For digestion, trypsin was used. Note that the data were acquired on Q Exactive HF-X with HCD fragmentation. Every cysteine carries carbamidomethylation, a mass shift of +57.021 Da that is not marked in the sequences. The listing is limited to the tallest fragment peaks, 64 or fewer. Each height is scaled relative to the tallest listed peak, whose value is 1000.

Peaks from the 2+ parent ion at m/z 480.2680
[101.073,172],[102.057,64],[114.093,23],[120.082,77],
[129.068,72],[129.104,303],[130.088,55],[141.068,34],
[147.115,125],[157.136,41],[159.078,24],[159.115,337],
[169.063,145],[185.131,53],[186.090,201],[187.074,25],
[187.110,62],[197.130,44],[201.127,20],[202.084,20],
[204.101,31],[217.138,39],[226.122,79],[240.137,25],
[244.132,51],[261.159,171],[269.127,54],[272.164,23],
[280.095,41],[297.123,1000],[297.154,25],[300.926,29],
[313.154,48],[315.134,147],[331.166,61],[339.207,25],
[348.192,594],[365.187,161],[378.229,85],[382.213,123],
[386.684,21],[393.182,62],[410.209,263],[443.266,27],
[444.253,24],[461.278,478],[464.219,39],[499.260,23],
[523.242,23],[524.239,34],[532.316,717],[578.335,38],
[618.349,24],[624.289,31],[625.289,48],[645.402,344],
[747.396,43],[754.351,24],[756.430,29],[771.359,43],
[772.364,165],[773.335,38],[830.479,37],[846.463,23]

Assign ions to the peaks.
  101.073 imm Q
  102.057 a1
  129.104 y1-18
  130.088 y1-17
  147.115 y1
  157.136 internal LA-28
  159.078 a2
  169.063 b2-18
  185.131 internal LA
  186.090 internal GQ
  187.074 b2
  201.127 internal IS
  202.084 internal SN
  244.132 y2-17
  261.159 y2
  272.164 internal AIS
  297.123 b3-18
  315.134 b3
  331.166 y3-17
  348.192 y3
  378.229 y7-18^2+
  410.209 b4-18
  443.266 y4-18
  444.253 y4-17
  461.278 y4
  499.260 b5
  532.316 y5
  645.402 y6
  756.430 y7-17
  830.479 y8

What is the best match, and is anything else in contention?
1) EGQLAISNK | 99%

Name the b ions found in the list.
b2, b3 and b5.

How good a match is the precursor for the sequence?
Error in ppm: +13.6 (calculated m/z 480.2615).

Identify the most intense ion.
m/z 297.123 is b3-18: the first 3 residues (EGQ), charge 1+ after loss of water.

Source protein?
Lipoprotein (CKN69_07230, A0A7Z8CYJ7, Carnobacterium divergens), residues 45 to 53 (not unique: other genes encoding it, 1).